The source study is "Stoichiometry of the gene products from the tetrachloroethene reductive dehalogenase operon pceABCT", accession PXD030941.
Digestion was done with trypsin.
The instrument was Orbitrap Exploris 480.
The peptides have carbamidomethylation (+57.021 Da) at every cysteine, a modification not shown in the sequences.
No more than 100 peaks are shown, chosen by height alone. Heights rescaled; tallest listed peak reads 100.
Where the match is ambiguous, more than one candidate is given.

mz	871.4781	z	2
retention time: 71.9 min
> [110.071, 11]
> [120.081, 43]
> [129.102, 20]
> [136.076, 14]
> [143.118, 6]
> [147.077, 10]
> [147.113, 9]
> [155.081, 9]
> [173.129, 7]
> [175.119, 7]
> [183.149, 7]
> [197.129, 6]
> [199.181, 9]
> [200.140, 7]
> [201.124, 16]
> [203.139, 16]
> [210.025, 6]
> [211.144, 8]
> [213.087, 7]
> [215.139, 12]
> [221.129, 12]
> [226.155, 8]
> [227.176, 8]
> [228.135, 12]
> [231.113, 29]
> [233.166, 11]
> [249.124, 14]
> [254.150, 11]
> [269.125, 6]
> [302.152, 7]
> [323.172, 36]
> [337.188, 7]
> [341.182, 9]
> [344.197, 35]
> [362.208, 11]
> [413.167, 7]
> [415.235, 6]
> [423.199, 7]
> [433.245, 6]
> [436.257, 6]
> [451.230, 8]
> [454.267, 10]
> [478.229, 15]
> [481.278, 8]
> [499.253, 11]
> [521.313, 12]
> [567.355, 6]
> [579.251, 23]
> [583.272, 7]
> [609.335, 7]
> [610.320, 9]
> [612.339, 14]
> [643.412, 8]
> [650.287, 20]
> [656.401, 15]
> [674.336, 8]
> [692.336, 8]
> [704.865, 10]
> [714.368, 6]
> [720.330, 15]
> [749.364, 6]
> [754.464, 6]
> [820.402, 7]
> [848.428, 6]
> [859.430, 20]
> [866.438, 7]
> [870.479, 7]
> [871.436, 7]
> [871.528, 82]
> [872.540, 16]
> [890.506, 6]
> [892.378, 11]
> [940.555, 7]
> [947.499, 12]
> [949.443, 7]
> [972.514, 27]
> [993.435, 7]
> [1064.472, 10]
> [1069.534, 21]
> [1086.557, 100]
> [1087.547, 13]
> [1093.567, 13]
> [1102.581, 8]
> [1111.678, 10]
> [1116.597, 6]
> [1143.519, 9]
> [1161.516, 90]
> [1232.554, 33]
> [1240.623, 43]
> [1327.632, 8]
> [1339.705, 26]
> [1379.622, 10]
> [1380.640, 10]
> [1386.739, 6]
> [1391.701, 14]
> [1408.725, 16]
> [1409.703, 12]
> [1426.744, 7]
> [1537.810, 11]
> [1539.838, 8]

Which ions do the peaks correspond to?
1086.557 b10
120.081 immonium F
1240.623 b12
972.514 b9
1339.705 b13
1069.534 b10-NH3
859.430 b8
1408.725 b14-H2O
203.139 y2
478.229 b4
656.401 y7
1409.703 b14-NH3
254.150 int PGV
704.865 b14-H2O²⁺
454.267 int PGVSL
341.182 int PGVS
1539.838 b15
1426.744 b14
609.335 int PNGILN
269.125 int PNG

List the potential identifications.
* SKFDPNGILNPGVSLLA	99%